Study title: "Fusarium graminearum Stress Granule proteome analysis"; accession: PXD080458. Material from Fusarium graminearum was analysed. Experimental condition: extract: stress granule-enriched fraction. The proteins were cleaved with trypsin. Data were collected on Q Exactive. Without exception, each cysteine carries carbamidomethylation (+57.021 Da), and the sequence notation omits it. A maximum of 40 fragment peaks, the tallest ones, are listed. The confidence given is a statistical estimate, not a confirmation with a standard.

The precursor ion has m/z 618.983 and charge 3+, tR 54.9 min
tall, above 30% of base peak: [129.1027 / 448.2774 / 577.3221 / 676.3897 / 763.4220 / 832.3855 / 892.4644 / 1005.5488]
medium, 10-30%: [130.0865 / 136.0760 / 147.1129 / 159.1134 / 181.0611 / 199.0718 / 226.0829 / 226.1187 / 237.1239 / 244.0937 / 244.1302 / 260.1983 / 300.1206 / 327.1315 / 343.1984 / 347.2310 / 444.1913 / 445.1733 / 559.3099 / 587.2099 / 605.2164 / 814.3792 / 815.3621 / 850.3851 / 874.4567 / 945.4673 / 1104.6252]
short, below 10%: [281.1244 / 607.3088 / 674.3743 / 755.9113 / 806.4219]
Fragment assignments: 147.1129 (y1); 260.1983 (y2); 347.2310 (y3); 448.2774 (y4); 577.3221 (y5); 676.3897 (y6); 763.4220 (y7); 892.4644 (y8); 1005.5488 (y9); 1104.6252 (y10); 674.3743 (y12++); 755.9113 (y13++); 806.4219 (y14++); 244.0937 (b2); 850.3851 (b7); 129.1027 (y1-H2O); 130.0865 (y1-NH3); 559.3099 (y5-H2O); 874.4567 (y8-H2O); 226.0829 (b2-H2O); 327.1315 (b3-H2O); 605.2164 (b5-H2O); 832.3855 (b7-H2O); 945.4673 (b8-H2O); 244.1302 (DK internal); 343.1984 (DKV internal); 136.0760 (immonium Y)
Likeliest peptide: ENTYDKVIESVETSLK (prob. 99%)
Source protein: NADP-dependent oxidoreductase domain-containing protein (FUG_LOCUS35082, A0A2H3FKB5) | Precursor neutral mass: 1853.927 Da | Stretches of unproven order: E1-N2, D5-K6